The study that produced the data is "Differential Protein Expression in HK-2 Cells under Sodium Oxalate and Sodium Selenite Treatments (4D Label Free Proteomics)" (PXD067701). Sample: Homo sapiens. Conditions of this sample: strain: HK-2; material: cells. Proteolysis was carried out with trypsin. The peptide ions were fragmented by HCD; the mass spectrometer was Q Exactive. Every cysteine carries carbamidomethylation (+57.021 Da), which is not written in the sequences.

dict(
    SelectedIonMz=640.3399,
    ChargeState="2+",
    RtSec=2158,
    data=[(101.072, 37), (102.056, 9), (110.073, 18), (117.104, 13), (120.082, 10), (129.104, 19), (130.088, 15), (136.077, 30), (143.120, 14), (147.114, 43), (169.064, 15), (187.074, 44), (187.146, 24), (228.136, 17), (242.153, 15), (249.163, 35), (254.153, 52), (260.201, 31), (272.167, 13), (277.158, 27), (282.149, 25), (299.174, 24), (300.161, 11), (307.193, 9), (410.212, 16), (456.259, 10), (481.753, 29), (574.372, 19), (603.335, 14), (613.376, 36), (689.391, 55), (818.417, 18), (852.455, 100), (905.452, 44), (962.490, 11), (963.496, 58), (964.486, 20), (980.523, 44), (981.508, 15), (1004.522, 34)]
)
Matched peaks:
ion	m/z
y1 +K	147.114
y2 +L	260.201
y5 +NSI	574.372
y6 +D	689.391
y7 +Y	852.455
y8 +Q	980.523
b2 +EG	187.074
b3 +I	300.161
y1-18	129.104
y1-17	130.088
y8-17	963.496
y8-18^2	481.753
b2-18	169.064
b3-18	282.149
b4-18	410.212
a1	102.056
a3	272.167
internal IQ	242.153
internal GIQ	299.174
Q immonium	101.072
Y immonium	136.077
First choice: EGIQYDNSILK
Probability: 0.99
Close rivals: none found
Mods: none
Mass error: +15.4 ppm
Matched intensity: 61%
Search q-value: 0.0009
Taxon: Homo sapiens
Specificity: one end was not made by the enzyme